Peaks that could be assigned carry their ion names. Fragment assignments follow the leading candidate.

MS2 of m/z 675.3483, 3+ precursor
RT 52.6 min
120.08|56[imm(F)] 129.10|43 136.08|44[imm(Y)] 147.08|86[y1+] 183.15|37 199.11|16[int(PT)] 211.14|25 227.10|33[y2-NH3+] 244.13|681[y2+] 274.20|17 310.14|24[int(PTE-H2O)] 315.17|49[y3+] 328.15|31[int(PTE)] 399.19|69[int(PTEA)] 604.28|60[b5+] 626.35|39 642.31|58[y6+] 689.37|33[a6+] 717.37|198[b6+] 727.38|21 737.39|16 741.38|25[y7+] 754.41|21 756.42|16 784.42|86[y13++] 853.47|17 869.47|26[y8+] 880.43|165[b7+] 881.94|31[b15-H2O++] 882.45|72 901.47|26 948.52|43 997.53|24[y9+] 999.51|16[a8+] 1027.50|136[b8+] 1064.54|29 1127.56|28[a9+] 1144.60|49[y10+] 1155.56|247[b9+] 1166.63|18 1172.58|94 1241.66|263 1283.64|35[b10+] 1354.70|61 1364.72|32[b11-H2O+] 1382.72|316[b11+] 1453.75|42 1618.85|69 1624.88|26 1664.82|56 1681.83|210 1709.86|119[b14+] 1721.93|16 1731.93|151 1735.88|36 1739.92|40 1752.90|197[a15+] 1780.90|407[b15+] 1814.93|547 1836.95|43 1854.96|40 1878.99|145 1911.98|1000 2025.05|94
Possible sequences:
1. RENGFIYFQKVPTEAPQ - 99%
Calculated monoisotopic mass: 2023.0163 Da | Bonds covered: 11 of 16 | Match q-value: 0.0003
Probable second peptide in the scan: IQDKEGIPPDQQRLIFAG [z=3] - 1241.66 y11+, 1618.85 b14+, 1731.93 b15+, 1878.99 b16+, 1911.98 y17+

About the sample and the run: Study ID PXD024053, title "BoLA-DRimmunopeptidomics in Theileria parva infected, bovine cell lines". The sample originates from Bos taurus. Measurement was carried out with no protease digestion.